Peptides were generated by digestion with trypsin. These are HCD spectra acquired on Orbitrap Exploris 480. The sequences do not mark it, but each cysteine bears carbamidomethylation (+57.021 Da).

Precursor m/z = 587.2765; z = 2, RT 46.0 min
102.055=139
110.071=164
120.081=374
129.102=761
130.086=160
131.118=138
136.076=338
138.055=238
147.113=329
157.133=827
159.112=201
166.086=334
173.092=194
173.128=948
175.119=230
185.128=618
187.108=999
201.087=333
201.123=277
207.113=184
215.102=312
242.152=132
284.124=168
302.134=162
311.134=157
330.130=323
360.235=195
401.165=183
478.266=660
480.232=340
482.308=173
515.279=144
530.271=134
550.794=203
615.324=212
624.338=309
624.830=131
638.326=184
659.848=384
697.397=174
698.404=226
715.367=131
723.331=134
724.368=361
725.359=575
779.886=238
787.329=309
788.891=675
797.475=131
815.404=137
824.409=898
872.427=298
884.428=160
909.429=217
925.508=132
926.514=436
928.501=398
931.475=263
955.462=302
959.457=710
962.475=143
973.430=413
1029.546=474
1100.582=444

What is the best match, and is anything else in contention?
DVSFSYDGKR, fairly high, 90%

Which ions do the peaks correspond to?
* 187.108 = a2
* 959.457 = y8
* 725.359 = y6
* 120.081 = immonium F
* 480.232 = y8²⁺
* 136.076 = immonium Y
* 215.102 = b2
* 872.427 = y7
* 175.119 = y1
* 360.235 = y3
* 638.326 = y5
* 284.124 = b3-H2O
* 302.134 = b3
Apparently also in the isolation window: IAEEAFATGKQHPSFK, 3+, precursor 587.63. Ions: y1 147.113, b2 185.128, y4 478.266, y5 615.324, y8 928.501, y9 1029.546, y10 1100.582